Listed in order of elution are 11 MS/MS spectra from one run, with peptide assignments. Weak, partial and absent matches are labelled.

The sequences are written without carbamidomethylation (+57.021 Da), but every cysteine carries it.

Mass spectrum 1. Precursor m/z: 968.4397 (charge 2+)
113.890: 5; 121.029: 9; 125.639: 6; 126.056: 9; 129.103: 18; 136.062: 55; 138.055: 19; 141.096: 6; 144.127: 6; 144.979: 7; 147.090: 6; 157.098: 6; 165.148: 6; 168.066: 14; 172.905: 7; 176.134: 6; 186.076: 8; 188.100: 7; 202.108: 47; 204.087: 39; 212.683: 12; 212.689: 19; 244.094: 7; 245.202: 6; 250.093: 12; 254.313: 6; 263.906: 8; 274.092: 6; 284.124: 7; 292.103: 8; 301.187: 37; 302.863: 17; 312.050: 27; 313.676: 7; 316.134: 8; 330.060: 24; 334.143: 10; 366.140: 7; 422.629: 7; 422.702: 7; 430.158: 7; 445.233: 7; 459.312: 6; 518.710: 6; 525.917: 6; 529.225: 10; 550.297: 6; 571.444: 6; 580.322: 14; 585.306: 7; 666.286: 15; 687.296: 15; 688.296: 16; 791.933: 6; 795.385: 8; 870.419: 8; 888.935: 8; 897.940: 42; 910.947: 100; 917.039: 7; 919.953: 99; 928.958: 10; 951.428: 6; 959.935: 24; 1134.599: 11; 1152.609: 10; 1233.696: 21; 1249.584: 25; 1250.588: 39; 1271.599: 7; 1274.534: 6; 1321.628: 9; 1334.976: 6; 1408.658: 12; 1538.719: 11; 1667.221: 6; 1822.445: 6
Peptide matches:
  VGEQDSAPTQEKPTS(ph)PGK - fairly high, 85%
  VGEQDSAPTQEKPT(ph)SPGK - very low, 5%
Too few site-determining ions to place the modification firmly.
Modifications: phosphorylation on S15
Backbone bonds with an ion: 5 of 17
From protein: Sorbin and SH3 domain-containing protein 1 (SORBS1, Q9BX66)
Residues whose order the peaks leave open: V1-G2, E3-D5, S6-A7, P8-K12, P13-S15, P16-K18
Peak assignments (first sequence): 301.187 -> y3; 666.286 -> y6; 1249.584 -> y11; 157.098 -> b2; 529.225 -> b5; 687.296 -> b7; 129.103 -> a2; 959.935 -> precursor-NH3²⁺

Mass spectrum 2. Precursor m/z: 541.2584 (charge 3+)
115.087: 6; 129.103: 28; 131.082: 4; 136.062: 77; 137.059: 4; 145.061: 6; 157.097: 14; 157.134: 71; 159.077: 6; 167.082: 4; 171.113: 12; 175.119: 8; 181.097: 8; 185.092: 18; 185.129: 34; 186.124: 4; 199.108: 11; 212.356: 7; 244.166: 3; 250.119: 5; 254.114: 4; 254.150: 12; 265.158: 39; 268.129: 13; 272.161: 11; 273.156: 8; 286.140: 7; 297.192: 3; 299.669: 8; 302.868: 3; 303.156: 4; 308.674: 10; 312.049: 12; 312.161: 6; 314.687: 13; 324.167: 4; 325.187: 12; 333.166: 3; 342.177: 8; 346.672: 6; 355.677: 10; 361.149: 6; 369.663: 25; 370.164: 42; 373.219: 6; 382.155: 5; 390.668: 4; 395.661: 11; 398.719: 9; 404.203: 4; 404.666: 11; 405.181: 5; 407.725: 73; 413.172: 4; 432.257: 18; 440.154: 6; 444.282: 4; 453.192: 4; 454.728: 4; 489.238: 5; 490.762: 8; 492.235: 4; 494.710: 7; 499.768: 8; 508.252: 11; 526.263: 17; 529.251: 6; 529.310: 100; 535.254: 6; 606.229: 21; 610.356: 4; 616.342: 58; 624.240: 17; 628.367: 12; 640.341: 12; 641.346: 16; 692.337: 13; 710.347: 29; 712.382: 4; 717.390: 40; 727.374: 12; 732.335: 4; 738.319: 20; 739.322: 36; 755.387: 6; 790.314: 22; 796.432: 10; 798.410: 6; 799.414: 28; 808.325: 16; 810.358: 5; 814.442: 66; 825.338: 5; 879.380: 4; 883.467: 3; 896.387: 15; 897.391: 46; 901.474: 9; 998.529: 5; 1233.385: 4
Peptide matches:
  SGKS(ph)PSPSPTSPGSLR - high, 98%
Modifications: phosphorylation on S4
Backbone bonds with an ion: 11 of 15
From protein: Serine/threonine-protein kinase DCLK1 (DCLK1, O15075)
Residues whose order the peaks leave open: S1-G2, P5-S6, G13-L15
Peak assignments: 175.119 -> y1; 432.257 -> y4; 529.310 -> y5; 265.158 -> y5²⁺; 616.342 -> y6; 308.674 -> y6²⁺; 717.390 -> y7; 814.442 -> y8; 407.725 -> y8²⁺; 901.474 -> y9; 998.529 -> y10; 499.768 -> y10²⁺; 145.061 -> b2; 273.156 -> b3; 440.154 -> b4; 624.240 -> b6; 361.149 -> b7²⁺; 808.325 -> b8; 404.666 -> b8²⁺; 453.192 -> b9²⁺; 299.669 -> y6-H2O²⁺; 796.432 -> y8-H2O; 398.719 -> y8-H2O²⁺; 883.467 -> y9-H2O; 490.762 -> y10-H2O²⁺; 342.177 -> b4-H3PO4; 526.263 -> b6-H3PO4; 606.229 -> b6-H2O; 312.161 -> b7-H3PO4²⁺; 710.347 -> b8-H3PO4; 790.314 -> b8-H2O; 355.677 -> b8-H3PO4²⁺; 395.661 -> b8-H2O²⁺; 404.203 -> b9-H3PO4²⁺; 454.728 -> b10-H3PO4²⁺; 494.710 -> b10-H2O²⁺; 535.254 -> precursor-H2O³⁺; 157.097 -> int(PS-CO); 167.082 -> int(PS-H2O); 171.113 -> int(PT-CO); 181.097 -> int(PT-H2O); 185.092 -> int(PS); 186.124 -> int(GK); 199.108 -> int(PT); 268.129 -> int(SPT-H2O); 286.140 -> int(SPT)

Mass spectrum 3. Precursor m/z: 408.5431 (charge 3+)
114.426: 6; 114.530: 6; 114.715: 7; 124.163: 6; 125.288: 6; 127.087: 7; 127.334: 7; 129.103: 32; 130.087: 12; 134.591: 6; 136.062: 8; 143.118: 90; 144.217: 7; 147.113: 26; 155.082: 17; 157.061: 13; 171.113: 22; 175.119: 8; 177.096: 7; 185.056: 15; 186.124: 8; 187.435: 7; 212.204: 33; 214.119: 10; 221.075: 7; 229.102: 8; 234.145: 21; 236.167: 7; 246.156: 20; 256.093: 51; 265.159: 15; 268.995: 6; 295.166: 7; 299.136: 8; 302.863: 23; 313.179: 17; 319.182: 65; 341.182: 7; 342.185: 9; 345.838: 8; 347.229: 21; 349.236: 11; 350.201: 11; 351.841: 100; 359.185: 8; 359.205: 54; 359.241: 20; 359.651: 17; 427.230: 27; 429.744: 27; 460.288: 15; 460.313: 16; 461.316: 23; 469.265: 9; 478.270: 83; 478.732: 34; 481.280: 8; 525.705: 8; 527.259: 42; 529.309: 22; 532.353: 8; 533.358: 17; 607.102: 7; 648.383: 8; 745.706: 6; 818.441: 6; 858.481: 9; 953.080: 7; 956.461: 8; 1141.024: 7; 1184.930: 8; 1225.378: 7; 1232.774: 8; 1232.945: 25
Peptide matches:
  GLPGSGKS(ph)TLAR - fairly high, 90%
  GLPGS(ph)GKSTLAR - very low, 5%
Too few site-determining ions to place the modification firmly.
Modifications: phosphorylation on S8
Backbone bonds with an ion: 6 of 11
From protein: 2',3'-cyclic-nucleotide 3'-phosphodiesterase (CNP, P09543)
Residues whose order the peaks leave open: G1-L2, G4-S8
Peak assignments (first sequence): 175.119 -> y1; 246.156 -> y2; 359.241 -> y3; 460.288 -> y4; 956.461 -> y9; 478.732 -> y9²⁺; 527.259 -> y10²⁺; 351.841 -> y10³⁺; 171.113 -> b2; 529.309 -> y5-H3PO4; 265.159 -> y5-H3PO4²⁺; 858.481 -> y9-H3PO4; 429.744 -> y9-H3PO4²⁺; 478.270 -> y10-H3PO4²⁺; 143.118 -> a2; 299.136 -> int(PGSG); 427.230 -> int(PGSGK)

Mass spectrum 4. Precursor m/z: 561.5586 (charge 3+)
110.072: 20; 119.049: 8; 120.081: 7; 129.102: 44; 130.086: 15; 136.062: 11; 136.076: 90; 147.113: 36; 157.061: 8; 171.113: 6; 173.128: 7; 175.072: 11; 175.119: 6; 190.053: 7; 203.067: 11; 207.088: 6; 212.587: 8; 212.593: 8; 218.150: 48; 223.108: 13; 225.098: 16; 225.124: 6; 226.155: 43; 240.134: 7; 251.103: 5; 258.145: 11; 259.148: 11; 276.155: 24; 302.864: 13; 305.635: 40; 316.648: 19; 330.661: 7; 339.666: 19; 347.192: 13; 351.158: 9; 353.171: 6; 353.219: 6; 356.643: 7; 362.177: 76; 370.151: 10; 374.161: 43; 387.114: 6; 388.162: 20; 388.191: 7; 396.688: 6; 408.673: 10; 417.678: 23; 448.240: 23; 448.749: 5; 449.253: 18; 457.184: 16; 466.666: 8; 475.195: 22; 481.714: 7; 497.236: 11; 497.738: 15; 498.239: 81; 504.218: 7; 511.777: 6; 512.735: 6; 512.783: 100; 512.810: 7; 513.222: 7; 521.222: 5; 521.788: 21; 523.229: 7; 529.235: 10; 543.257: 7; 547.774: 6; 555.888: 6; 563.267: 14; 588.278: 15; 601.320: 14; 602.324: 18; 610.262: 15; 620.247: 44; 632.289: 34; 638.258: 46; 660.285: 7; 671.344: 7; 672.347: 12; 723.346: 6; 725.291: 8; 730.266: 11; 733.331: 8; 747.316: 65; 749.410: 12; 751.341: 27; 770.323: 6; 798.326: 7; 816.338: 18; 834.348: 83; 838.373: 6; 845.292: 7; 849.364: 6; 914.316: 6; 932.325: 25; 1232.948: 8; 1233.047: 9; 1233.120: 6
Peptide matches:
  YSHSYLSDS(ph)DTEAK - high, 99%
Modifications: phosphorylation on S9
Backbone bonds with an ion: 12 of 13
From protein: Unconventional myosin-XVIIIa (MYO18A, Q92614)
Residues whose order the peaks leave open: Y1-S2
Peak assignments: 147.113 -> y1; 218.150 -> y2; 347.192 -> y3; 448.240 -> y4; 563.267 -> y5; 730.266 -> y6; 845.292 -> y7; 932.325 -> y8; 466.666 -> y8²⁺; 251.103 -> b2; 388.162 -> b3; 475.195 -> b4; 638.258 -> b5; 751.341 -> b6; 838.373 -> b7; 129.102 -> y1-H2O; 130.086 -> y1-NH3; 632.289 -> y6-H3PO4; 316.648 -> y6-H3PO4²⁺; 747.316 -> y7-H3PO4; 374.161 -> y7-H3PO4²⁺; 834.348 -> y8-H3PO4; 914.316 -> y8-H2O; 417.678 -> y8-H3PO4²⁺; 370.151 -> b3-H2O; 457.184 -> b4-H2O; 620.247 -> b5-H2O; 733.331 -> b6-H2O; 223.108 -> a2; 610.262 -> a5; 723.346 -> a6; 175.072 -> int(SD-CO); 203.067 -> int(SD); 207.088 -> int(SH-H2O); 225.098 -> int(SH); 110.072 -> immonium H; 136.076 -> immonium Y

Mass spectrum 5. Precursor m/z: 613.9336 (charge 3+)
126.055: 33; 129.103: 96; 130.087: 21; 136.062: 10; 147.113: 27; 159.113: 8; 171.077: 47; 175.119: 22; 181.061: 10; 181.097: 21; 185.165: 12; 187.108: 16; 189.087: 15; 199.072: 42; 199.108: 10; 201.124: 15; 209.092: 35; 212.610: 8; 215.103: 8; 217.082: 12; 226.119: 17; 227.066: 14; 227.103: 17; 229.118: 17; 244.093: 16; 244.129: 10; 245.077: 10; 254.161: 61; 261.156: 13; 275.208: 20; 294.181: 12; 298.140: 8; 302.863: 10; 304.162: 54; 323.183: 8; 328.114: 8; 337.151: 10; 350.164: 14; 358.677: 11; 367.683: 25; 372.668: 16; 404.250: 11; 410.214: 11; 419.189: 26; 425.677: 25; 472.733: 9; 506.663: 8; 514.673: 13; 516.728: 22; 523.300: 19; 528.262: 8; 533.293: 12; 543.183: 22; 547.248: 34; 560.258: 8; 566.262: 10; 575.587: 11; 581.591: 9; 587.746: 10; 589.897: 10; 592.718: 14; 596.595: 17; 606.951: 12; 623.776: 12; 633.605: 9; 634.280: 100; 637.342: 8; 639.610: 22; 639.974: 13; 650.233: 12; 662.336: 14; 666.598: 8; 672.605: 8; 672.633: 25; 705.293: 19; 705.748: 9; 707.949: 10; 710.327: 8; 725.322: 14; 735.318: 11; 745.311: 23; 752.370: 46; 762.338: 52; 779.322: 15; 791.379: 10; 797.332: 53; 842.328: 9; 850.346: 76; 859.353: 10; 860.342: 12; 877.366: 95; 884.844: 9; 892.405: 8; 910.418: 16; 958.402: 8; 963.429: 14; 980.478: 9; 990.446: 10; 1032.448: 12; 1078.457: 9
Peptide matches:
  RPS(ph)SLNDLDQSQDER - low, 50%
  RPSS(ph)LNDLDQSQDER - low, 45%
Too few site-determining ions to place the modification firmly.
From protein: Janus kinase and microtubule-interacting protein 3 (JAKMIP3, Q5VZ66)
Peak assignments (first sequence): 175.119 -> y1; 304.162 -> y2; 419.189 -> y3; 547.248 -> y4; 634.280 -> y5; 762.338 -> y6; 877.366 -> y7; 990.446 -> y8; 710.327 -> y12²⁺; 254.161 -> b2; 735.318 -> b6; 850.346 -> b7; 425.677 -> b7²⁺; 963.429 -> b8; 1078.457 -> b9; 745.311 -> y6-NH3; 372.668 -> y6-H2O²⁺; 859.353 -> y7-H2O; 860.342 -> y7-NH3; 323.183 -> b3-H3PO4; 410.214 -> b4-H3PO4; 523.300 -> b5-H3PO4; 637.342 -> b6-H3PO4; 752.370 -> b7-H3PO4; 980.478 -> b9-H3PO4

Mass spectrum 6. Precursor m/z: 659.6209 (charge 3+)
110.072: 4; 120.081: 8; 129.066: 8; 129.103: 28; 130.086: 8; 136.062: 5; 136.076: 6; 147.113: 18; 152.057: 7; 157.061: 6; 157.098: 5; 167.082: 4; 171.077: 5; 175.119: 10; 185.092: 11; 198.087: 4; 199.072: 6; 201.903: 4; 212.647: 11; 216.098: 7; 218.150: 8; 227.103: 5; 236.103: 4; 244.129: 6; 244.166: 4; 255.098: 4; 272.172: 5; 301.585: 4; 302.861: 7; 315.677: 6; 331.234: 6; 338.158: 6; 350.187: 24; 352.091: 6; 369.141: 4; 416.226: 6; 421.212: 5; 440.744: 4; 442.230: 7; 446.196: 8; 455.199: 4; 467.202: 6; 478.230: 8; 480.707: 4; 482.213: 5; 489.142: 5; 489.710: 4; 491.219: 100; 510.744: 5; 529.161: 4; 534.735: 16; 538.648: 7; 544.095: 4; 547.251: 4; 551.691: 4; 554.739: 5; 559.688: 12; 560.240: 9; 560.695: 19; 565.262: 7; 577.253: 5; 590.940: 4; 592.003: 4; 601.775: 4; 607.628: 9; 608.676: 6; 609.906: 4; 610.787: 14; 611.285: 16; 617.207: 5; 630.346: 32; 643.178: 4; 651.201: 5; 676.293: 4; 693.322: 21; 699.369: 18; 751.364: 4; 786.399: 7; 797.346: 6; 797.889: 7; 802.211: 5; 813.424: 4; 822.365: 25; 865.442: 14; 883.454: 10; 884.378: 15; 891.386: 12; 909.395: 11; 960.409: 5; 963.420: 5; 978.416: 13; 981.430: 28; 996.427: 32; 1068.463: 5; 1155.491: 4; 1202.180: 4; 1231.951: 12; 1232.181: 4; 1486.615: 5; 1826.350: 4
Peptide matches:
  KDSFSQESSPSS(ph)PSDLAK - high, 99%
Modifications: phosphorylation on S12
Backbone bonds with an ion: 13 of 17
From protein: Protein piccolo (PCLO, Q9Y6V0)
Residues whose order the peaks leave open: K1-D2, S3-F4, P13-D15
Peak assignments: 147.113 -> y1; 218.150 -> y2; 331.234 -> y3; 630.346 -> y6; 315.677 -> y6²⁺; 797.346 -> y7; 884.378 -> y8; 981.430 -> y9; 491.219 -> y9²⁺; 1068.463 -> y10; 534.735 -> y10²⁺; 1155.491 -> y11; 244.129 -> b2; 478.230 -> b4; 565.262 -> b5; 693.322 -> b6; 822.365 -> b7; 909.395 -> b8; 455.199 -> b8²⁺; 996.427 -> b9; 129.103 -> y1-H2O; 130.086 -> y1-NH3; 699.369 -> y7-H3PO4; 350.187 -> y7-H3PO4²⁺; 786.399 -> y8-H3PO4; 883.454 -> y9-H3PO4; 963.420 -> y9-H2O; 442.230 -> y9-H3PO4²⁺; 482.213 -> y9-H2O²⁺; 227.103 -> b2-NH3; 676.293 -> b6-NH3; 338.158 -> b6-H2O²⁺; 891.386 -> b8-H2O; 446.196 -> b8-H2O²⁺; 978.416 -> b9-H2O; 489.710 -> b9-H2O²⁺; 157.098 -> int(SP-CO); 167.082 -> int(SP-H2O); 185.092 -> int(SP); 198.087 -> int(SQ-H2O); 216.098 -> int(SQ); 352.091 -> int(PSS(ph)); 651.201 -> int(PSS(ph)PSD); 120.081 -> immonium F

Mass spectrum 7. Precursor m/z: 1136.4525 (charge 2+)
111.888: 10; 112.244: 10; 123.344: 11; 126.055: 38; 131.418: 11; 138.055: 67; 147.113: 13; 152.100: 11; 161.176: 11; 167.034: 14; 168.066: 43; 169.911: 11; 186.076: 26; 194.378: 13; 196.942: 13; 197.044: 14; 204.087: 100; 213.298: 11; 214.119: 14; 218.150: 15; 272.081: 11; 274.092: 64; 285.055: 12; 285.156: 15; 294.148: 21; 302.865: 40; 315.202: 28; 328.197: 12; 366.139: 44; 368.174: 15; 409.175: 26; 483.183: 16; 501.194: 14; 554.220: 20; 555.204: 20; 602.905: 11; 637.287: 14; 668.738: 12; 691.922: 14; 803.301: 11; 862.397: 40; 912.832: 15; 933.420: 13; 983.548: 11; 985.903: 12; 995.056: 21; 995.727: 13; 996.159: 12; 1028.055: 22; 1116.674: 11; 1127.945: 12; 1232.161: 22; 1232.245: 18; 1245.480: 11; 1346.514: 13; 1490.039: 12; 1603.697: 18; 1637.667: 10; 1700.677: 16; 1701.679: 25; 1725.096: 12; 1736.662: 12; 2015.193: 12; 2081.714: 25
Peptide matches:
  EENQAGPEATTS(ph)DPQDLDM(ox)K - low, 60%
  EENQAGPEATT(ph)SDPQDLDM(ox)K - very low, 25%
Too few site-determining ions to place the modification firmly.
From protein: Paralemmin-1 (PALM, O75781)
Peak assignments (first sequence): 147.113 -> y1; 294.148 -> y2; 409.175 -> y3; 637.287 -> y5; 862.397 -> y7; 1245.480 -> y10; 1346.514 -> y11; 1700.677 -> y15; 501.194 -> b4; 483.183 -> b4-H2O; 554.220 -> b5-H2O; 555.204 -> b5-NH3; 1127.945 -> precursor-NH3²⁺; 1701.679 -> y15 iso1

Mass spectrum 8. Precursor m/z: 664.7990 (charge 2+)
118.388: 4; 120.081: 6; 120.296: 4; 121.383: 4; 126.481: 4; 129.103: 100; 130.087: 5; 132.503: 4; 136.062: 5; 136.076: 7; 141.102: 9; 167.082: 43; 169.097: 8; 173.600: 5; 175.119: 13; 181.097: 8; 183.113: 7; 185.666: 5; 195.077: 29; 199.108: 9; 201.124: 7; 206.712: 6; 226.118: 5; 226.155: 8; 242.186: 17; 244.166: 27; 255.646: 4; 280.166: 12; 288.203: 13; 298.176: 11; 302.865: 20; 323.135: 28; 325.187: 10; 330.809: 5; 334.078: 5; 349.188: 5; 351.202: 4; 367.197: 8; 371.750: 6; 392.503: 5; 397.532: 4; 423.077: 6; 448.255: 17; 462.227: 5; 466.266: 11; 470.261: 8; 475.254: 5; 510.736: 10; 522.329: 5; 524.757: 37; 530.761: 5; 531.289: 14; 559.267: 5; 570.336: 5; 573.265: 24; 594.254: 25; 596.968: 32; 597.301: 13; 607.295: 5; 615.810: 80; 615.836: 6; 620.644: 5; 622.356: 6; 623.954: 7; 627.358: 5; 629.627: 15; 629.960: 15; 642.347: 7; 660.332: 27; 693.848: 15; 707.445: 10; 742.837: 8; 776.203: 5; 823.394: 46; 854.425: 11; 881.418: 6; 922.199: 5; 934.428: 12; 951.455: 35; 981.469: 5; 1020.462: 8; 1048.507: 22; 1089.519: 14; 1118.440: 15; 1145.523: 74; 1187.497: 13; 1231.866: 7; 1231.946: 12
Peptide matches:
  LS(ph)PQYENEIR - high, 99%
Modifications: phosphorylation on S2
Backbone bonds with an ion: 7 of 9
From protein: TBC1 domain family member 4 (TBC1D4, O60343)
Residues whose order the peaks leave open: L1-S2, N7-E8
Peak assignments: 175.119 -> y1; 288.203 -> y2; 531.289 -> y4; 660.332 -> y5; 823.394 -> y6; 951.455 -> y7; 1048.507 -> y8; 524.757 -> y8²⁺; 934.428 -> y7-NH3; 559.267 -> y9-H3PO4²⁺; 183.113 -> b2-H3PO4; 280.166 -> b3-H3PO4; 615.810 -> precursor-H3PO4²⁺; 136.076 -> immonium Y

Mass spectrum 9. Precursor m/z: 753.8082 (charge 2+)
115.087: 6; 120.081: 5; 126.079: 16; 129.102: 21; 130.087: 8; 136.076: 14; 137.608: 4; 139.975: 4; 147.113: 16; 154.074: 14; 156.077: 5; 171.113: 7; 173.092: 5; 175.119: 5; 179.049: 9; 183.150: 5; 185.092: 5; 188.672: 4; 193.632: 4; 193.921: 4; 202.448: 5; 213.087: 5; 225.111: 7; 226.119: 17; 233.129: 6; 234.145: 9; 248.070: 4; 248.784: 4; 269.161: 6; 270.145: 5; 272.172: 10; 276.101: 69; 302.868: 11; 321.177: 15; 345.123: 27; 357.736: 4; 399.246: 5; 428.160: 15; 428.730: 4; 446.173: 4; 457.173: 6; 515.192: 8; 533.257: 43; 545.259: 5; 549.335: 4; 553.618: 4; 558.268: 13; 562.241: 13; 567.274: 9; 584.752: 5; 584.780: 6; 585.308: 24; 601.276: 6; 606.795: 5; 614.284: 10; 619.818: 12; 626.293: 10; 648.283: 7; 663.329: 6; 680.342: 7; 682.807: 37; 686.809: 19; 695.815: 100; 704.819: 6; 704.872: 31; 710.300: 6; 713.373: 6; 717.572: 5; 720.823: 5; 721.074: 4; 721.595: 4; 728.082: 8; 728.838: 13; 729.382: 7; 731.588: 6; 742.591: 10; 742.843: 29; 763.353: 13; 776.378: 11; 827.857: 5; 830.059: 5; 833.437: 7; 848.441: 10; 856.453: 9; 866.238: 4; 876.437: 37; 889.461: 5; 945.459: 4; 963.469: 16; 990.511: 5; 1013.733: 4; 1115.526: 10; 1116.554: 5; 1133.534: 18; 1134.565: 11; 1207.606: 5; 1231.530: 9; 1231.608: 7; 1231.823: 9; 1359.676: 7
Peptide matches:
  YPDHLHISTS(ph)PC - fairly high, 90%
  YPDHLHIST(ph)SPC - very low, 5%
Too few site-determining ions to place the modification firmly.
Modifications: phosphorylation on S10
Backbone bonds with an ion: 6 of 11
From protein: Voltage-dependent calcium channel gamma-7 subunit (CACNG7, P62955)
Residues whose order the peaks leave open: Y1-L5, T9-S10
Peak assignments (first sequence): 179.049 -> y1; 276.101 -> y2; 626.293 -> b5; 763.353 -> b6; 876.437 -> b7; 963.469 -> b8; 345.123 -> y3-H3PO4; 446.173 -> y4-H3PO4; 945.459 -> b8-H2O; 1133.534 -> b10-H3PO4; 567.274 -> b10-H3PO4²⁺; 233.129 -> a2; 848.441 -> a7; 704.819 -> precursor-H3PO4²⁺; 713.373 -> int(PDHLHI); 136.076 -> immonium Y

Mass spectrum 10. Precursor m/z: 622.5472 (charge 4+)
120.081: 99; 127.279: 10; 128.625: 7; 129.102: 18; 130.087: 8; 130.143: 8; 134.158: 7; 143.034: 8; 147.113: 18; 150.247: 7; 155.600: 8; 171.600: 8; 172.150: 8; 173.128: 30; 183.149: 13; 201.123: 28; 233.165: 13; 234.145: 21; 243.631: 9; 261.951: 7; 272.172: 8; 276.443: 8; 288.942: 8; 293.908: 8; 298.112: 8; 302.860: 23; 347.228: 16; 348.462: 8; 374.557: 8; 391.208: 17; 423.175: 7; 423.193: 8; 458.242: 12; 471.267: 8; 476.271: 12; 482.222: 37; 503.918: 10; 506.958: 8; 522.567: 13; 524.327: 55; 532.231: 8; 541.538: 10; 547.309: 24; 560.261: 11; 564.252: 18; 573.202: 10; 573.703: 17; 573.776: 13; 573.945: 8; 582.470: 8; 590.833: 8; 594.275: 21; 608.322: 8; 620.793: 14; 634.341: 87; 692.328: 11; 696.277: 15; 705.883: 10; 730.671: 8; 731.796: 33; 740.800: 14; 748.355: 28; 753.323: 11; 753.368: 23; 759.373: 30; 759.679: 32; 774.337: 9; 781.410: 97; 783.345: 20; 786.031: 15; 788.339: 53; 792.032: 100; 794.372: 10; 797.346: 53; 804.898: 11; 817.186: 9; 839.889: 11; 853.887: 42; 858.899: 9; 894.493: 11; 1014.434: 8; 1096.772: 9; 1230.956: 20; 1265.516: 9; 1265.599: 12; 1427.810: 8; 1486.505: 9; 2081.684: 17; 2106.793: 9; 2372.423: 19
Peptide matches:
  LPSDTEKEDRS(ph)PSAIFSAELSK - fairly high, 95%
Modifications: phosphorylation on S11
Backbone bonds with an ion: 14 of 21
From protein: Reticulon-4 (RTN4, Q9NQC3)
Residues whose order the peaks leave open: T5-K7, D9-A14
Peak assignments: 147.113 -> y1; 234.145 -> y2; 347.228 -> y3; 476.271 -> y4; 547.309 -> y5; 634.341 -> y6; 781.410 -> y7; 391.208 -> y7²⁺; 894.493 -> y8; 794.372 -> y14²⁺; 858.899 -> y15²⁺; 692.328 -> y18³⁺; 730.671 -> y19³⁺; 759.679 -> y20³⁺; 792.032 -> y21³⁺; 594.275 -> y21⁴⁺; 797.346 -> b14²⁺; 853.887 -> b15²⁺; 129.102 -> y1-H2O; 130.087 -> y1-NH3; 620.793 -> b11-H3PO4²⁺; 748.355 -> b14-H3PO4²⁺; 788.339 -> b14-H2O²⁺; 804.898 -> b15-H3PO4²⁺; 183.149 -> a2; 173.128 -> int(LS-CO); 201.123 -> int(LS); 120.081 -> immonium F

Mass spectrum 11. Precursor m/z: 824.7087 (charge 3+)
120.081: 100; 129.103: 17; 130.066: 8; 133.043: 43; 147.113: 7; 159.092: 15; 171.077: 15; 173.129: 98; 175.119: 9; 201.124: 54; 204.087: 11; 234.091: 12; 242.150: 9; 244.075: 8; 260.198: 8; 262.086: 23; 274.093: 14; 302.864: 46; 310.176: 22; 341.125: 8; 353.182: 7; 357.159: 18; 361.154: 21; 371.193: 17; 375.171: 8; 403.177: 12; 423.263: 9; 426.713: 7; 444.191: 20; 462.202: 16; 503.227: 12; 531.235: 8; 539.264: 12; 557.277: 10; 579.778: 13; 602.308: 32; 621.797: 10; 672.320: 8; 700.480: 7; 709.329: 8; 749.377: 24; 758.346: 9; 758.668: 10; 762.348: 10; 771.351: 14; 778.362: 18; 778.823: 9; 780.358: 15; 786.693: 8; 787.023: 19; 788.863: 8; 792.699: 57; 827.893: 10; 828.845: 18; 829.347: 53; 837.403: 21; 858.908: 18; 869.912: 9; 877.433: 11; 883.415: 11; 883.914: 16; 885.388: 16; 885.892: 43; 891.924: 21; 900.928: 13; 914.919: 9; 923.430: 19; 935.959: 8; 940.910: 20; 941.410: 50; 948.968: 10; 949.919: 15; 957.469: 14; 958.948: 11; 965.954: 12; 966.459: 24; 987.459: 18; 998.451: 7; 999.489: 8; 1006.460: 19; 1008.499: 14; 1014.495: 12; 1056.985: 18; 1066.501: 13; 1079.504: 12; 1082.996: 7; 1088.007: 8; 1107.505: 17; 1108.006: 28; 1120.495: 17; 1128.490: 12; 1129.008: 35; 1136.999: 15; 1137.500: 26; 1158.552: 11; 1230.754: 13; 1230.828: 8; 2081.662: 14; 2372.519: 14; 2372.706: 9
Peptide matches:
  SICTLQITDT(ph)TGSHQFPAMQR - very low, 35%
  SICTLQIT(ph)DTTGSHQFPAMQR - very low, 35%
  SICTLQITDTT(ph)GSHQFPAMQR - very low, 25%
Too few site-determining ions to place the modification firmly.
From protein: GTP-binding protein Di-Ras2 (DIRAS2, Q96HU8)
Peak assignments (first sequence): 175.119 -> y1; 602.308 -> y5; 749.377 -> y6; 877.433 -> y7; 1014.495 -> y8; 1158.552 -> y10; 579.778 -> y10²⁺; 828.845 -> y14²⁺; 885.388 -> y15²⁺; 201.124 -> b2; 361.154 -> b3; 462.202 -> b4; 940.910 -> y16-NH3²⁺; 444.191 -> b4-H2O; 557.277 -> b5-H2O; 173.129 -> a2; 357.159 -> int(ICT-H2O); 375.171 -> int(ICT); 503.227 -> int(CTLQ); 120.081 -> immonium F; 133.043 -> immonium C(cam)

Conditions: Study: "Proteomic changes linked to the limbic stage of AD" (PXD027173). Taxon: Homo sapiens. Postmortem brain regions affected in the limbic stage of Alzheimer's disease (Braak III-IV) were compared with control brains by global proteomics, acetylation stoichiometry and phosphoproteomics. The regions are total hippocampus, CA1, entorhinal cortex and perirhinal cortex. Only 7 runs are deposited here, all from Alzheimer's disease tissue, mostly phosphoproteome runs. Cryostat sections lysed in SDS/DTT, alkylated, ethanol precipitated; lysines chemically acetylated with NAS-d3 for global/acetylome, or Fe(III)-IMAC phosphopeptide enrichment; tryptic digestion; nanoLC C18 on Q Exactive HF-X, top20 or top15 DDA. Experimental condition: material: brain tissue, entorhinal cortex; clinical group: Alzheimer's disease (Braak stage III-IV); extract: Fe(III)-IMAC phosphopeptide enrichment. Digestion protease: trypsin. Dissociation method: HCD.